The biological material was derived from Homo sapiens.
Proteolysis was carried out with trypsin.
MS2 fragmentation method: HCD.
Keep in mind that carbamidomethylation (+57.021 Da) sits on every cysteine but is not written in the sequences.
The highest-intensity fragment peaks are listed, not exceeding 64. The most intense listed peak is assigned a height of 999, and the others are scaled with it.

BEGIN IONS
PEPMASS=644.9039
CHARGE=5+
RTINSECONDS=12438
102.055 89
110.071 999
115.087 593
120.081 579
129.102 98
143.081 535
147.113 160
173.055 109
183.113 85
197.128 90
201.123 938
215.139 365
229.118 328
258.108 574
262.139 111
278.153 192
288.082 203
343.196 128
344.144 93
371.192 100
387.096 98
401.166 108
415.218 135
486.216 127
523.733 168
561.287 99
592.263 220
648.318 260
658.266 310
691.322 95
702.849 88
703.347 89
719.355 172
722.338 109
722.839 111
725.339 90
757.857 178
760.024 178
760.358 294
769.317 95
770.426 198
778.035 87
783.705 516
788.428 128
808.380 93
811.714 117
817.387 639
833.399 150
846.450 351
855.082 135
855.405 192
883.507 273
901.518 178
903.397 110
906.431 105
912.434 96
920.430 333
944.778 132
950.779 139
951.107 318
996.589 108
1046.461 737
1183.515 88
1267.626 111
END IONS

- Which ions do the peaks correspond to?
  y1 +K = 147.113; y2 +M = 278.153; y5 +FEH = 691.322; y8 +PEE = 1046.461; y8 2+ = 523.733; y9 +H = 1183.515; y9 2+ = 592.263; y11 2+ +FL = 722.338; y12 2+ +A = 757.857; y13 2+ +T = 808.380; y18 3+ = 760.024; y19 3+ +A = 783.705; y20 3+ +T = 817.387; y21 3+ +L = 855.082; y23 3+ +GD = 912.434; y24 3+ +N[+0.9840] = 950.779; b2 +AA = 143.081; b3 +D = 258.108; b4 +L = 371.192; b5 +N[+0.9840] = 486.216; b7 +GD = 658.266; y1-H2O = 129.102; a2 = 115.087; a4 = 343.196; int. N[+0.9840]G = 173.055; int. LT-H2O = 197.128; int. DL-CO = 201.123; int. LT = 215.139; int. DL = 229.118; int. N[+0.9840]GD = 288.082; int. DLN[+0.9840] = 344.144; int. DLN[+0.9840]G = 401.166; int. PEEFEH = 769.317; immonium E = 102.055; immonium H = 110.071; immonium F = 120.081; y11 2+ 13C = 722.839; y18 3+ 13C = 760.358; y24 3+ 13C = 951.107

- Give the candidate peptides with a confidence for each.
  AADLN[+0.9840]GDLTATREEFTAFLHPEEFEHMK
ID confidence: 99%

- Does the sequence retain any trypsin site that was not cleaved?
  Missed cleavages: 1; C-terminal to R12.

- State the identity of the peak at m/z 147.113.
  That peak, m/z 147.113, is y1: the last residue (K), charge 1+.